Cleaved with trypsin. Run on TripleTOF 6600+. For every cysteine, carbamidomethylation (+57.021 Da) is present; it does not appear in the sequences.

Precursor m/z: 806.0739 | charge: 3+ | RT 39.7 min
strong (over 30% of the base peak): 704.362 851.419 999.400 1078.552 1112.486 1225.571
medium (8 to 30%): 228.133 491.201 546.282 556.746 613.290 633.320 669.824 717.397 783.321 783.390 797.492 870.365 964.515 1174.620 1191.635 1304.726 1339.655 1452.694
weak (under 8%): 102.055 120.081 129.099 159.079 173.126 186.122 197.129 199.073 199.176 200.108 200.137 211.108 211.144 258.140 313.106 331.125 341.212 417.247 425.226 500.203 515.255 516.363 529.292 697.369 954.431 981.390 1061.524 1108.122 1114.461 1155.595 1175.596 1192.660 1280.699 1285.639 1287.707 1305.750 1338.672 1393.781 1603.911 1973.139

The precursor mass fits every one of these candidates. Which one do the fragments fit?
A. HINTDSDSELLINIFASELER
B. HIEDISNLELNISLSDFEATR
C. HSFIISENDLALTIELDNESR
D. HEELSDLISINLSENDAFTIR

A. b and y ions with a match: 21 for A, 0 for B, 0 for C and 0 for D.

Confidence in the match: very strong, 99%
What each peak is: imm. E = 102.06; imm. F = 120.08; int(IN-CO) = 200.14; int(IN) = 228.13; int(NTD) = 331.13; y3 = 417.25; b9-H2O^2+ = 491.20; b9^2+ = 500.20; y4 = 546.28; b10^2+ = 556.75; b11^2+ = 613.29; y5 = 633.32; b12^2+ = 669.82; y6 = 704.36; b7 = 783.32; b14^2+ = 783.39; y7 = 851.42; b8 = 870.37; y8 = 964.52; b9-H2O = 981.39; b9 = 999.40; y9-NH3 = 1061.52; y9 = 1078.55; b10 = 1112.49; y10-NH3 = 1174.62; y10 = 1191.64; b11 = 1225.57; y11-NH3 = 1287.71; y11 = 1304.73; b12 = 1338.67; b13 = 1452.69